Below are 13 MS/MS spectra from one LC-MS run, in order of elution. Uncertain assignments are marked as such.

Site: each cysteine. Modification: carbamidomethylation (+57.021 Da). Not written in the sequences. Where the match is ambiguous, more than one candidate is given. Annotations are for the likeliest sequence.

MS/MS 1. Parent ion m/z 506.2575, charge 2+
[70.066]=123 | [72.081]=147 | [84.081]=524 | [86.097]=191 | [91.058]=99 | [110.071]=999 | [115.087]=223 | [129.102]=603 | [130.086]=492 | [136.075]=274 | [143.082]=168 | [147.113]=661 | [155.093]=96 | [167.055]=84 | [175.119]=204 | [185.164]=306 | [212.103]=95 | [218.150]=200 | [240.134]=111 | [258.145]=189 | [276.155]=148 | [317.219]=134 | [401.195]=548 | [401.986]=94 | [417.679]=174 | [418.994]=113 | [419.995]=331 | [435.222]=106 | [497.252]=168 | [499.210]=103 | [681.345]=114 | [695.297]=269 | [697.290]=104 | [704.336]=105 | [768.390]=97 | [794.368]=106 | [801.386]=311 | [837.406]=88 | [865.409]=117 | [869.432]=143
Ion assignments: y1 at 147.113, y2 at 218.150, y3 at 317.219, y7 at 768.390, y8 at 869.432, y8(2+) at 435.222, b2 at 143.082, b7 at 695.297, b8 at 794.368, b9 at 865.409, y1-H2O at 129.102, y1-NH3 at 130.086, a2 at 115.087, a9 at 837.406, prec-H2O(2+) at 497.252, imm(V) at 72.081, imm(K-NH3) at 84.081
ID: AATTNVDVAK and a sodium ion in place of a proton (+21.982 Da), position not fixed by the fragments - 0.90
From protein: Putative odorant binding protein 26 (OBP26, G8B1N1) | Residues: 90-99

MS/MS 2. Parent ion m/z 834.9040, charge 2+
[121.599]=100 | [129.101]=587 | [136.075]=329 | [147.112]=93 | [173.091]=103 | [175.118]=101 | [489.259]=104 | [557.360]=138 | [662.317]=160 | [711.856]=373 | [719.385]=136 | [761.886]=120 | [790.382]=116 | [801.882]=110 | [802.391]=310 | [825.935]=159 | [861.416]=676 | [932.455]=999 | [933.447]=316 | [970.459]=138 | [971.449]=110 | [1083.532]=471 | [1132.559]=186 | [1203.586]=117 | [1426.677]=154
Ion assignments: y1 at 175.118, y6 at 662.317, y7 at 790.382, y8 at 861.416, y9 at 932.455, y11 at 1132.559, y12 at 1203.586, b2 at 173.091, imm(Y) at 136.075
ID: ATYEASIAAQSQSQGR selected as M+1 - 0.99
Calculated mass: 1666.7911 Da | From protein: Structural maintenance of chromosomes protein (A0A7M6UUX6) | Residues: 349-364 | Stretches of unproven order: A1-T2, Y3-E4, S6-I7, S11-G15

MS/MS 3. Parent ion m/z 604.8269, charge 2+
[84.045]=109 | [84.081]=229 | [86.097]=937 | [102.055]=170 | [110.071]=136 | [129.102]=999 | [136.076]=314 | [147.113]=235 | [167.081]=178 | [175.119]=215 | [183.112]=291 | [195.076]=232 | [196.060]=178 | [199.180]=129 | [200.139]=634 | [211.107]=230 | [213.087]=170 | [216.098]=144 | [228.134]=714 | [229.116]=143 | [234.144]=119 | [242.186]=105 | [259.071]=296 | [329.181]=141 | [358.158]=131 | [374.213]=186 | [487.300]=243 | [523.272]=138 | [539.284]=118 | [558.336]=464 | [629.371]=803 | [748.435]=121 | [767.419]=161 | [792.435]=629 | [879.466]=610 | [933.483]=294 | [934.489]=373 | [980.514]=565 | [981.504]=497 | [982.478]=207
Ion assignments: y1 at 175.119, y3 at 374.213, y4 at 487.300, y5 at 558.336, y6 at 629.371, y7 at 792.435, y8 at 879.466, y9 at 980.514, b2 at 228.134, b3 at 329.181, b2-NH3 at 211.107, a2 at 200.139, NT internal at 216.098, imm(Q-NH3) at 84.045, imm(L/I) at 86.097, imm(Y) at 136.076
ID: LNTSYAAIQAR selected as M+1 - 0.99
Calculated mass: 1206.6357 Da | From protein: UBX domain-containing protein (100118419, A0A7M7GBS0) | Residues: 77-87 | Stretches of unproven order: L1-N2, Q9-A10

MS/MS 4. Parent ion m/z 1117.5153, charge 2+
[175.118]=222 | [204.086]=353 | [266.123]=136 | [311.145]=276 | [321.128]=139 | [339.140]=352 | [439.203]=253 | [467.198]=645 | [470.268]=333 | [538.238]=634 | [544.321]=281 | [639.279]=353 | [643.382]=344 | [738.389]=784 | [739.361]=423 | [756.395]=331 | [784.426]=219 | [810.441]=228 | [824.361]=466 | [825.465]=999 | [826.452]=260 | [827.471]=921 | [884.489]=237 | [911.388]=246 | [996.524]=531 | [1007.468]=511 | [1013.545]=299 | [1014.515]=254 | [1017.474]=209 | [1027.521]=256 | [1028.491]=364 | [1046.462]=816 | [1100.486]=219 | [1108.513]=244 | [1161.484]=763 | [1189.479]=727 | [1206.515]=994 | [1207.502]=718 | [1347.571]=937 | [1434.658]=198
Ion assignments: y1 at 175.118, y4 at 544.321, y5 at 643.382, y7 at 827.471, b3 at 339.140, b4 at 467.198, b5 at 538.238, b6 at 639.279, b8 at 824.361, b9 at 911.388, b11 at 1189.479, y7-NH3 at 810.441, y8-H2O at 1027.521, b3-H2O at 321.128, a3 at 311.145, a4 at 439.203, a11 at 1161.484, prec-H2O(2+) at 1108.513
ID: NSHQATGQSYDW[Dioxidation]PSVQQIR - 0.80

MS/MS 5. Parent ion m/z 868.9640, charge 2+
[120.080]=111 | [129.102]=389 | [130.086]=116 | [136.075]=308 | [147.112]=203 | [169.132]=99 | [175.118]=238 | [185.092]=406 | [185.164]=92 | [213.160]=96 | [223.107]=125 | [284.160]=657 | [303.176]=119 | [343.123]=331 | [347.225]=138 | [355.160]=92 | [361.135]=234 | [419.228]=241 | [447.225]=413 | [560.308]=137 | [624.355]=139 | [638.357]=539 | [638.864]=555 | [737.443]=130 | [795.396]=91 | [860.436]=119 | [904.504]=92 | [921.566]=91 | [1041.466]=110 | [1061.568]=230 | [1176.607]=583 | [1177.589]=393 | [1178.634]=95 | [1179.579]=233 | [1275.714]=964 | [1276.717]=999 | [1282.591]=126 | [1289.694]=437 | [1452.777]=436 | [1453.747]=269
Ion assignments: y1 at 147.112, y3 at 347.225, y10 at 1061.568, y11 at 1176.607, y12 at 1289.694, y13 at 1452.777, b2 at 185.092, b3 at 284.160, b4 at 447.225, b5 at 560.308, y1-H2O at 129.102, y1-NH3 at 130.086, a4 at 419.228, imm(Y) at 136.075
ID: SPVYIDNTADLTVTVK selected as M+1 - 0.90
Calculated mass: 1734.9040 Da | From protein: Aldehyde dehydrogenase domain-containing protein (100113596, A0A7M7QFQ1) | Residues: 370-385 | Stretches of unproven order: S1-P2, N7-V13, T14-V15

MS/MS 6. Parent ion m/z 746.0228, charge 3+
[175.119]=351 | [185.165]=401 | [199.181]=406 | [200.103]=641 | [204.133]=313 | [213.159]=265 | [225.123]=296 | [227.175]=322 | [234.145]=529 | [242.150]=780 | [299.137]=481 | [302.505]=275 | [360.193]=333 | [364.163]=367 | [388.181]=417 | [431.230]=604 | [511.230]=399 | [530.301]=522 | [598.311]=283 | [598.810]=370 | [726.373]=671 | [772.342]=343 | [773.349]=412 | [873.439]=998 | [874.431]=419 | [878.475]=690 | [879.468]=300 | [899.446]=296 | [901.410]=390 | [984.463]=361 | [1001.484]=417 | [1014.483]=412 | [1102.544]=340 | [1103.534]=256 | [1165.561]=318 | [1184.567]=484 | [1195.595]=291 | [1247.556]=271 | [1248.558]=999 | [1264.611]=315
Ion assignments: y2 at 234.145, y6 at 726.373, y7 at 873.439, y8 at 1001.484, y9 at 1102.544, b2 at 213.159, b3 at 360.193, b4 at 431.230, b5 at 530.301, y8-NH3 at 984.463, y14-H2O(2+) at 772.342, a2 at 185.165
ID: LVM[Oxidation]AVSGESGDATQFSEYISK selected as M+1 - 0.90
Calculated mass: 2234.0413 Da | From protein: Proteasome subunit beta (100116234, A0A7M7GBC3) | Residues: 42-62 | Stretches of unproven order: L1-V2, S6-A12, S16-I19, S20-K21

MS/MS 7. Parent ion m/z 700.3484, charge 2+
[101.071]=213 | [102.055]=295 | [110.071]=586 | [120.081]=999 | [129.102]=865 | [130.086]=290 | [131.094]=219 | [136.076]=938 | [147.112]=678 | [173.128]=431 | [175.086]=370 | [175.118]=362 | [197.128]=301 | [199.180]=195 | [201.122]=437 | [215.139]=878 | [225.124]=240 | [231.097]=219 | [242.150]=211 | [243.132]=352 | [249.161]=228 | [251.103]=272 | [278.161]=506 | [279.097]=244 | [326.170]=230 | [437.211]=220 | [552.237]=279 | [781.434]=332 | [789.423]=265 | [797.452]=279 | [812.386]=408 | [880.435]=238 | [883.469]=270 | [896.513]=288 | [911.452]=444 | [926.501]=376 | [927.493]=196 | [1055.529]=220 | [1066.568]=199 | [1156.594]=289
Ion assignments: y1 at 175.118, y6 at 781.434, y9 at 1066.568, imm(Q) at 101.071, imm(F) at 120.081
ID: M[Oxidation]NADAVFAFQLR selected as M+1 - 0.45

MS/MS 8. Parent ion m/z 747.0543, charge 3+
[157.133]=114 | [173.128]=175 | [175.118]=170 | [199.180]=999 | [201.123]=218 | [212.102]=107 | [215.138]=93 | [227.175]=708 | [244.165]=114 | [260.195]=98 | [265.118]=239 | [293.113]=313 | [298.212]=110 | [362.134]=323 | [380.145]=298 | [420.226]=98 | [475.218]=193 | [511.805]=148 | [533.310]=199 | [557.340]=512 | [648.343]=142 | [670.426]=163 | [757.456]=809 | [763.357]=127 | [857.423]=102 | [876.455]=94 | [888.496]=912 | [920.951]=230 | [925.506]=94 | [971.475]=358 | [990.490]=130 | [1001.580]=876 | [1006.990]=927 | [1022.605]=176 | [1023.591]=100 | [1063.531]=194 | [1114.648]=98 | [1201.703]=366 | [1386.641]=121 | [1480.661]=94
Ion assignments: none
ID: no reliable match

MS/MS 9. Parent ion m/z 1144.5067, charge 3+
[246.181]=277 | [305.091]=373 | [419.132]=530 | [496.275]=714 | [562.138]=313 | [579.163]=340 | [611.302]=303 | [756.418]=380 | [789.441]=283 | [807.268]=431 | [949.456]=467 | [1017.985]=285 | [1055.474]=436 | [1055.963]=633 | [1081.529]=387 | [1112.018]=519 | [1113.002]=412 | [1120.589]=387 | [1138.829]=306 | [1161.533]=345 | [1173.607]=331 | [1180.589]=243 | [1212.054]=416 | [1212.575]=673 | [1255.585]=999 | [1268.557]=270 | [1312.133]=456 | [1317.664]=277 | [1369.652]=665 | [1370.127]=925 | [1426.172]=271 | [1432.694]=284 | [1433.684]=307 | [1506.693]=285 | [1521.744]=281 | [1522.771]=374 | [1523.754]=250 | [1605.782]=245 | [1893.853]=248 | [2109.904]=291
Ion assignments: y2 at 246.181, y4 at 496.275, y5 at 611.302, y9 at 1081.529, y10 at 1180.589, y11 at 1317.664, y12 at 1432.694, y16 at 1893.853, y18 at 2109.904, y18(2+) at 1055.474, y19(2+) at 1112.018, y20(2+) at 1161.533, y21(2+) at 1212.054, y22(2+) at 1255.585, y23(2+) at 1312.133, y24(2+) at 1369.652, y25(2+) at 1426.172, b3 at 305.091, b4 at 419.132, b5 at 579.163, b7 at 807.268, b5-NH3 at 562.138
ID: CGSNCLDLSTVLSECETADHVDELLDSYVK selected as M+2 - 0.99
Calculated mass: 3428.5058 Da | From protein: CHK kinase-like domain-containing protein (100121934, A0A7M7G6M3) | Residues: 277-306 | Stretches of unproven order: C1-S3, S13-E14, C15-A18, D22-L25, S27-Y28, V29-K30

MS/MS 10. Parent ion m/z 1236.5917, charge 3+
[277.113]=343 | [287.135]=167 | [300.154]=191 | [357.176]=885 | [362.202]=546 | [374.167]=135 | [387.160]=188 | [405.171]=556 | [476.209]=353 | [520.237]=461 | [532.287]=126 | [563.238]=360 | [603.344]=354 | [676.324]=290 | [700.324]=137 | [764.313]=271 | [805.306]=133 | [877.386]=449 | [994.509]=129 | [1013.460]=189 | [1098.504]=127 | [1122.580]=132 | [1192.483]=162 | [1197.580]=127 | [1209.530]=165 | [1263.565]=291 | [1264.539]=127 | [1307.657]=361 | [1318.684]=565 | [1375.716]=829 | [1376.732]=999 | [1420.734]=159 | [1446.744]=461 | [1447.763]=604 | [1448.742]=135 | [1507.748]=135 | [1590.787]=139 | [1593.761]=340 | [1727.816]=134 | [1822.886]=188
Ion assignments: y3 at 277.113, y4 at 405.171, y5 at 476.209, y6 at 563.238, y7 at 676.324, y10 at 1013.460, y12 at 1197.580, b6 at 700.324, y4-H2O at 387.160, b10-NH3 at 1192.483, SAQ internal at 287.135, SAQS internal at 374.167
ID: QIQSNESM[Oxidation]FQACIAVLSSEQQLALHEALSAQSGN selected as M+2 - 0.85
Calculated mass: 3704.7410 Da | From protein: TOG domain-containing protein (100114314, A0A7M7G908) | Residues: 1063-1096 | Stretches of unproven order: Q1-E6, S7-L22, A23-L24, H25-A27, S32-N34

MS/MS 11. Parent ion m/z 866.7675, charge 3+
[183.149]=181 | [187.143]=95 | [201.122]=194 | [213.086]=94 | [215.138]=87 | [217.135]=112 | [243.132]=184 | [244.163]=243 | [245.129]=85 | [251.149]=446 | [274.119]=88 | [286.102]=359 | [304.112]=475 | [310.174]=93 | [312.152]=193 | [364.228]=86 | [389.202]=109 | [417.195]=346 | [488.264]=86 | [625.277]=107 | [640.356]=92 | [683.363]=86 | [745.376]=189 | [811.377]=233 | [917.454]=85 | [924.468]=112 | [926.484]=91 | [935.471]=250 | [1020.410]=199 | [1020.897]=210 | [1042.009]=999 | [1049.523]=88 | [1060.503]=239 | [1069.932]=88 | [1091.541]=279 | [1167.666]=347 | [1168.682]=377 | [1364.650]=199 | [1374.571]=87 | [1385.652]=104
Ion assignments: y5 at 625.277, y7 at 811.377, y8 at 924.468, y12 at 1385.652, y19(2+) at 1042.009, y20(2+) at 1091.541, b3 at 304.112, b4 at 417.195, b3-H2O at 286.102, a4 at 389.202, VPD internal at 312.152
ID: SSEIVPDVLTTAPNDLLSVSFEDK with a sodium ion in place of a proton (+21.982 Da) (unlocalised) - 0.40

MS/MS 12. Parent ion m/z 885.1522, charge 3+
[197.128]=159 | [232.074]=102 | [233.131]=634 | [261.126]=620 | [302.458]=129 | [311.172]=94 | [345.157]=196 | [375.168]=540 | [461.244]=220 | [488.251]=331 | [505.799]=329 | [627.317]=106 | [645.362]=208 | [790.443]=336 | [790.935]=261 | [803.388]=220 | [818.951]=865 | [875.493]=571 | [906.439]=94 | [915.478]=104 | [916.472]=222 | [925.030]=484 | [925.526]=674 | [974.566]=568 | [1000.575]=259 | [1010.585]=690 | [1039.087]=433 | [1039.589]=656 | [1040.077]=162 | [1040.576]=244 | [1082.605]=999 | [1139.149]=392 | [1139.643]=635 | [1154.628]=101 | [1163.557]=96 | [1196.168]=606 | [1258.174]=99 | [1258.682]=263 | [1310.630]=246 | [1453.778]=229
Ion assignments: y8 at 1010.585, y8(2+) at 505.799, y13(2+) at 790.443, y14(2+) at 818.951, y15(2+) at 875.493, y16(2+) at 925.030, y17(2+) at 974.566, y18(2+) at 1039.087, y19(2+) at 1082.605, y20(2+) at 1139.149, y21(2+) at 1196.168, b2 at 261.126, b3 at 375.168, b4 at 488.251, b7 at 803.388, b2-CH4SO at 197.128, b3-CH4SO at 311.172, a2 at 233.131, y16(2+) isotope at 925.526, y18(2+) isotope at 1039.589, y20(2+) isotope at 1139.643
ID: M[Oxidation]LNLSEVVIGPFPLDSPWLRPVR selected as M+2 - 0.90
Calculated mass: 2650.4305 Da | From protein: Uridine diphosphate glucose pyrophosphatase NUDT14 (100117070, A0A7M7GBY6) | Residues: 17-39 | Stretches of unproven order: M1-L2, P11-D15, S16-R23

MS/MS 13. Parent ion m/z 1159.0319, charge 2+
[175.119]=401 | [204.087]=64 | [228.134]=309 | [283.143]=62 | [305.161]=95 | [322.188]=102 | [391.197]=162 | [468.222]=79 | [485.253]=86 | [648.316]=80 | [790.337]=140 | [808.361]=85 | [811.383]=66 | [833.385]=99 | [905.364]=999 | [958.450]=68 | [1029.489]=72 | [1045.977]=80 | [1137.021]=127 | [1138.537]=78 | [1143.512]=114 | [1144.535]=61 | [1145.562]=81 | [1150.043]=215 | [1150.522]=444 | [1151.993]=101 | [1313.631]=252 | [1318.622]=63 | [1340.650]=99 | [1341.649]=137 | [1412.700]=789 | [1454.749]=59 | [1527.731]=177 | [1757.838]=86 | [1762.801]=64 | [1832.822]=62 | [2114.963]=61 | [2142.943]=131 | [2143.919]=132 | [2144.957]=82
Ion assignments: y1 at 175.119, y2 at 322.188, y3 at 485.253, y4 at 648.316, y5 at 811.383, y6 at 958.450, y7 at 1029.489, y8 at 1143.512, y10 at 1313.631, y11 at 1412.700, y12 at 1527.731, b2 at 228.134, b3 at 391.197, b6 at 790.337, b7 at 905.364, b15 at 1832.822, b17 at 2142.943, y2-NH3 at 305.161, y3-NH3 at 468.222, y14-NH3 at 1762.801, a17 at 2114.963, prec-H2O(2+) at 1150.043, prec-NH3(2+) at 1150.522
ID: LNYFTEDVGLNAFYYYFR + a sodium ion in place of a proton (+21.982 Da) (site open) - 0.90

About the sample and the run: Source organism: Nasonia vitripennis. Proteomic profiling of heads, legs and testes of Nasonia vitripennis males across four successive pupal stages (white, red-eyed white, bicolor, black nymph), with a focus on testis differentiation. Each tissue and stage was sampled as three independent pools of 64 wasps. The protease here was trypsin. The spectra were recorded on Q Exactive HF.